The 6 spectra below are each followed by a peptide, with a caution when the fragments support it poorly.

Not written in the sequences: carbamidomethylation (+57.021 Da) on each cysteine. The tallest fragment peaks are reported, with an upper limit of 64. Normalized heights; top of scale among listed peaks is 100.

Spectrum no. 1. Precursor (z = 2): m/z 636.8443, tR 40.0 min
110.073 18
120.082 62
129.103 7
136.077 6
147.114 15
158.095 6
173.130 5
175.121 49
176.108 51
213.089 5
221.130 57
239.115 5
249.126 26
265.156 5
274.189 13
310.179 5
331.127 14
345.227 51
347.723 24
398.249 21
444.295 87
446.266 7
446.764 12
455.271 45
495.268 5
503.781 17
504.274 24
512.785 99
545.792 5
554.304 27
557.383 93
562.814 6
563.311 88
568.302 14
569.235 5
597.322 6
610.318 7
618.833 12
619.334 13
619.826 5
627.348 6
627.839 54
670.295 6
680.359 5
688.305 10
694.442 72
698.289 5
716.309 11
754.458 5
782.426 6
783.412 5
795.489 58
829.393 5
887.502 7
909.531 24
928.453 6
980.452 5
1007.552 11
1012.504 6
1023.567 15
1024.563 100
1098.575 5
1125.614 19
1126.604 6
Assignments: 1024.563 = y9, 512.785 = y9(2+), 557.383 = y5, 563.311 = y10(2+), 444.295 = y4, 694.442 = y6, 120.082 = imm. F, 795.489 = y7, 221.130 = a2, 627.839 = prec-H2O(2+), 345.227 = y3, 175.121 = y1, 455.271 = y8(2+), 554.304 = y10-H2O(2+), 249.126 = b2, 347.723 = y6(2+), 504.274 = y9-NH3(2+), 909.531 = y8, 398.249 = y7(2+), 1125.614 = y10, 110.073 = imm. H, 503.781 = y9-H2O(2+), 331.127 = int. TN[Deamidated]N, 274.189 = y2, 446.764 = y8-NH3(2+), 716.309 = b6, 446.266 = y8-H2O(2+), 928.453 = b8, 158.095 = y1-NH3, 829.393 = b7, 1098.575 = b10, 239.115 = int. TH, 698.289 = b6-H2O
Assignment: FTN[Deamidated]NTHIVAVR [98%]
Molecular formula: C56H89N17O17 | Error: +9.3 ppm | Cleavages seen: 10 of 10 | Precursor neutral mass: 1271.674 Da

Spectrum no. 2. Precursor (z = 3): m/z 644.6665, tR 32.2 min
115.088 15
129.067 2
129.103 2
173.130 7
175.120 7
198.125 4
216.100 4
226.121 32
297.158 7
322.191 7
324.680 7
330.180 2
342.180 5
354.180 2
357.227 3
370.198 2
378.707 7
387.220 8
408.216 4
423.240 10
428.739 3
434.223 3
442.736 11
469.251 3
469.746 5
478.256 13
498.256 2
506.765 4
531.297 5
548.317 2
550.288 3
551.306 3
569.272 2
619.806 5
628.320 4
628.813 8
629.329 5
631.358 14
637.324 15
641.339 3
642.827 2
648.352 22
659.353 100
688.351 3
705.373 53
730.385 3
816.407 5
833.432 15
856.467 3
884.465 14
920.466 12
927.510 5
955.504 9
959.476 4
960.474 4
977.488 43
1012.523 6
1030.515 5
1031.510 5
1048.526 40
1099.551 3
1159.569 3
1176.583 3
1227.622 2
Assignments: 705.373 = y6, 977.488 = y9, 1048.526 = y10, 226.121 = int. PQ, 648.352 = y5, 637.324 = y12(2+), 833.432 = y7, 920.466 = y8, 423.240 = y3, 628.813 = y12-NH3(2+), 322.191 = y2, 297.158 = int. PQA, 324.680 = y5(2+), 175.120 = y1, 816.407 = y7-NH3, 1031.510 = y10-NH3, 1030.515 = y10-H2O, 960.474 = y9-H2O iso1, 198.125 = int. PQ-CO, 959.476 = y9-H2O, 408.216 = y7-H2O(2+), 628.320 = y12-H2O(2+), 216.100 = int. SQ, 550.288 = b11(2+), 1176.583 = y11, 1159.569 = y11-NH3, 688.351 = y6-NH3, 569.272 = int. PQAGSQ, 129.067 = int. AG, 354.180 = int. PQAG, 642.827 = b13(2+)
Assignment: KVKSSQ[Deamidated]PQAGSQGPQTFR [80%]; alternatively KVKSSQPQAGSQGPQTFR via the M+1 peak [10%]
A deamidated peptide is hard to tell from a heavier isotope of the unmodified one.
Precursor neutral mass: 1930.978 Da

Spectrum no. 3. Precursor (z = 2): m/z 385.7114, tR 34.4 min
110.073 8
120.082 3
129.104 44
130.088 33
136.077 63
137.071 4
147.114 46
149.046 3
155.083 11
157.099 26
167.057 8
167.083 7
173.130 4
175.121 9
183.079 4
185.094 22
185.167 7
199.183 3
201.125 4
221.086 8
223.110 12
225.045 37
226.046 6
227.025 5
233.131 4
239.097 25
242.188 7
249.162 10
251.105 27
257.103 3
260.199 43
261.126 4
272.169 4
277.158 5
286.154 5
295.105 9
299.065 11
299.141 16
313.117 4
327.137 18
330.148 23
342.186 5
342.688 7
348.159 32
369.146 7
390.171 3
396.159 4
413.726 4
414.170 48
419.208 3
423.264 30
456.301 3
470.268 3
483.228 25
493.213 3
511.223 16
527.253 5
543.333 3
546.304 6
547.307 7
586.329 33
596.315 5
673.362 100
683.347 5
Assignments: 673.362 = y5, 136.077 = imm. Y, 414.170 = int. SYY, 147.114 = y1, 129.104 = y1-H2O, 260.199 = y2, 586.329 = y4, 130.088 = y1-NH3, 348.159 = b3, 423.264 = y3, 251.105 = int. SY, 157.099 = a2, 483.228 = a4, 330.148 = b3-H2O, 185.094 = b2, 327.137 = int. YY, 299.141 = int. YY-CO, 511.223 = b4, 223.110 = int. SY-CO, 249.162 = int. YL-CO, 167.083 = b2-H2O, 242.188 = y2-H2O, 277.158 = int. YL, 527.253 = int. SYYL, 396.159 = int. SYY-H2O, 493.213 = b4-H2O
Assignment: PSYYLK [99%]
Molecular formula: C38H55N7O10 | Error: +9.3 ppm | Cleavages seen: 5 of 5 | Precursor neutral mass: 769.408 Da

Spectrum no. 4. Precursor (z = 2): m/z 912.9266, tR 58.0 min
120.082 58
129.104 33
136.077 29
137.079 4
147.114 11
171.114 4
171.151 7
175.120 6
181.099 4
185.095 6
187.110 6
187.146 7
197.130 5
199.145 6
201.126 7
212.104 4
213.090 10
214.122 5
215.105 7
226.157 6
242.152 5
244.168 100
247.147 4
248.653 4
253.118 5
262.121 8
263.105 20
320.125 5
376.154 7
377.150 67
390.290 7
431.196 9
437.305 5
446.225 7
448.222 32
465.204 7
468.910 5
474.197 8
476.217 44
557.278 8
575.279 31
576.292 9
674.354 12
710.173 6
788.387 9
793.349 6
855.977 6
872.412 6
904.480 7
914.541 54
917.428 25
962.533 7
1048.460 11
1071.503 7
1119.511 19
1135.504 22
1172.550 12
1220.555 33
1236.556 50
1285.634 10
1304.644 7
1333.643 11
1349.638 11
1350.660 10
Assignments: 244.168 = y2, 377.150 = b4, 120.082 = imm. F, 1236.556 = y11, 476.217 = b5, 129.104 = y1-H2O, 448.222 = a5, 917.428 = y8, 1135.504 = y10, 263.105 = int. FD, 1172.550 = y11-CH4SO, 1349.638 = y12, 147.114 = y1, 1285.634 = y12-CH4SO, 213.090 = int. DP, 788.387 = y7, 262.121 = b3, 215.105 = int. DV, 1071.503 = y10-CH4SO, 446.225 = y4, 226.157 = y2-H2O, 187.110 = int. DV-CO, 185.095 = int. DP-CO, 214.122 = int. NV, 320.125 = int. GFD
Assignment: GGFDVLTAM[Oxidation]ENVESDPK [99%]
Molecular formula: C77H121N19O30S | Error: +7.6 ppm | Cleavages seen: 10 of 16 | Precursor neutral mass: 1823.839 Da

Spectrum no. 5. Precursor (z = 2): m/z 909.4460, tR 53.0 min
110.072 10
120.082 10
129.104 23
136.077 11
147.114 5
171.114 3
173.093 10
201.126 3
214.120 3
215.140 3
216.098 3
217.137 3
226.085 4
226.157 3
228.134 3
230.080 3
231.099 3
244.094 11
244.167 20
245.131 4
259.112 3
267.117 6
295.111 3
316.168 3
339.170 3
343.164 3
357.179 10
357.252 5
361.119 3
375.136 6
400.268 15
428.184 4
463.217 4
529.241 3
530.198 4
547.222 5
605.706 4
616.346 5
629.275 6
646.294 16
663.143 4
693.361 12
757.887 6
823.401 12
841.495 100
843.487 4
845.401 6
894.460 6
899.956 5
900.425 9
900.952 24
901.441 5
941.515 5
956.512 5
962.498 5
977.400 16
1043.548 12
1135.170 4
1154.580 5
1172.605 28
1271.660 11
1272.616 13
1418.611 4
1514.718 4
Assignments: 841.495 = y7, 1172.605 = y10, 129.104 = y1-H2O, 244.167 = y2, 977.400 = b9, 646.294 = b6, 400.268 = y3, 823.401 = y14(2+), 1043.548 = y9, 693.361 = y12(2+), 1271.660 = y11, 244.094 = int. EN, 173.093 = b2, 900.425 = prec-H2O(2+), 629.275 = b6-NH3, 757.887 = y13(2+), 375.136 = int. MEN, 616.346 = y5, 956.512 = y8, 1154.580 = y10-H2O, 147.114 = y1, 547.222 = b5, 1418.611 = b13, 530.198 = b5-NH3, 1514.718 = y13, 226.085 = int. EN-H2O, 216.098 = int. EN-CO, 343.164 = int. ENV, 214.120 = int. NV, 226.157 = y2-H2O
Assignment: TAMENVESDPKTDRPK [99%]
Molecular formula: C74H124N22O29S | Error: +8.2 ppm | Cleavages seen: 12 of 15 | Precursor neutral mass: 1816.877 Da

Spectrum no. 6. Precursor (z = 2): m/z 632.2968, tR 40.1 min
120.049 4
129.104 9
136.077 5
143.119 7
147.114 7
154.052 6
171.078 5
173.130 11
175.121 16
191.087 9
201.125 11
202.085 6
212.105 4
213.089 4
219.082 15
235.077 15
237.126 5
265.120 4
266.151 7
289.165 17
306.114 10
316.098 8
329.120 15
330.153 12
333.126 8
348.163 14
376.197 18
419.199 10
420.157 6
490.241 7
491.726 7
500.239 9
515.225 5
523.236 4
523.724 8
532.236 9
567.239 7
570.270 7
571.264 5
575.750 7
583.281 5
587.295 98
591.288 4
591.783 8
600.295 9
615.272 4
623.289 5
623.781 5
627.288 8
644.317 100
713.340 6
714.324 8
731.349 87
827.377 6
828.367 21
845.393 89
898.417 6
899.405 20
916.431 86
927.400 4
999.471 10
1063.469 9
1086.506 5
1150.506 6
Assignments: 644.317 = y6, 587.295 = y5, 845.393 = y8, 731.349 = y7, 916.431 = y9, 828.367 = y8-NH3, 899.405 = y9-NH3, 376.197 = y3, 289.165 = y2, 175.121 = y1, 219.082 = int. M[Oxidation]A, 235.077 = int. SM[Oxidation], 348.163 = b3, 330.153 = b3-H2O, 201.125 = b2, 173.130 = a2, 419.199 = b4, 306.114 = int. SM[Oxidation]A, 999.471 = y10-CH4SO, 191.087 = int. M[Oxidation]A-CO, 500.239 = y10-CH4SO(2+), 532.236 = y10(2+), 600.295 = prec-CH4SO(2+), 1063.469 = y10, 333.126 = int. M[Oxidation]AN, 523.724 = y10-NH3(2+), 714.324 = y7-NH3, 627.288 = y6-NH3, 490.241 = y4, 570.270 = y5-NH3, 575.750 = y11(2+), 567.239 = y11-NH3(2+), 827.377 = y8-H2O, 202.085 = int. NS, 898.417 = y9-H2O, 420.157 = int. SM[Oxidation]AN, 1150.506 = y11, 713.340 = y7-H2O, 623.781 = prec-NH3(2+), 1086.506 = y11-CH4SO, 623.289 = prec-H2O(2+), 523.236 = y10-H2O(2+), 212.105 = int. PN
Assignment: LSM[Oxidation]ANSGPNSNR [99%]
Molecular formula: C48H82N18O20S | Error: +9.3 ppm | Cleavages seen: 11 of 11 | Precursor neutral mass: 1262.579 Da

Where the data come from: Species sampled: Homo sapiens. Fragmented by HCD.